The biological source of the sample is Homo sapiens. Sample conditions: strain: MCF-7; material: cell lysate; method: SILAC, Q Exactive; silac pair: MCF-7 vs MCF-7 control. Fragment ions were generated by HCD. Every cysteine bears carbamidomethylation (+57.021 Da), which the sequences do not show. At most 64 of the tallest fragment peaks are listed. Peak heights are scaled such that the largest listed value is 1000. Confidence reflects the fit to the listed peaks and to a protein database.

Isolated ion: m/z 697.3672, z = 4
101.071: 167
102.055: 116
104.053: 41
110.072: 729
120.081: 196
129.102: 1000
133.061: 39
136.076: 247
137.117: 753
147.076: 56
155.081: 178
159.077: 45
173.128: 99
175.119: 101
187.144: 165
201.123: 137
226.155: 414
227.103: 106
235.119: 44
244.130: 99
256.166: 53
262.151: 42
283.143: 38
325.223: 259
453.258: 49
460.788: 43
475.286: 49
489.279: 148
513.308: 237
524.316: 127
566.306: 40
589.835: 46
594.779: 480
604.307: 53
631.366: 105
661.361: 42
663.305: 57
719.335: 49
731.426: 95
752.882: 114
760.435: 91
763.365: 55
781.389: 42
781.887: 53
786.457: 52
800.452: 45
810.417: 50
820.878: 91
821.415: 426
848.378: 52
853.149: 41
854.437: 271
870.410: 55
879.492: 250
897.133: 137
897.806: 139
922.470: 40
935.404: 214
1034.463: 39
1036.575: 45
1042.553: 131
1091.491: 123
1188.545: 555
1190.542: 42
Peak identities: {"175.119": "y(1) +R", "262.151": "y(2) +S", "489.279": "y(4) +QV", "604.307": "y(5) +D", "719.335": "y(6) +D", "848.378": "y(7) +E", "935.404": "y(8) +S", "1034.463": "y(9) +V", "1091.491": "y(10) +G", "1188.545": "y(11) +P", "594.779": "y(11)^2+", "663.305": "y(12)^2+ +H", "763.365": "y(14)^2+ +LS", "820.878": "y(15)^2+ +D", "870.410": "y(16)^2+ +V", "821.415": "y(22)^3+", "854.437": "y(23)^3+ +V", "897.133": "y(24)^3+ +K", "226.155": "b(2) +PK", "325.223": "b(3) +V", "524.316": "b(9)^2+", "631.366": "b(11)^2+ +VD", "731.426": "b(13)^2+ +LS", "155.081": "int. PG", "173.128": "int. LS-CO", "201.123": "int. LS", "235.119": "int. HP", "244.130": "int. GVS", "101.071": "imm(Q)", "102.055": "imm(E)", "110.072": "imm(H)"}
Top hit: PKVPREQIVVDLSHPGVSEDDQVSR
Est. probability: 0.99
Modified residues: none; Mass error: +1.4 ppm; Taxon: Homo sapiens; Neutral mass: 2785.440 Da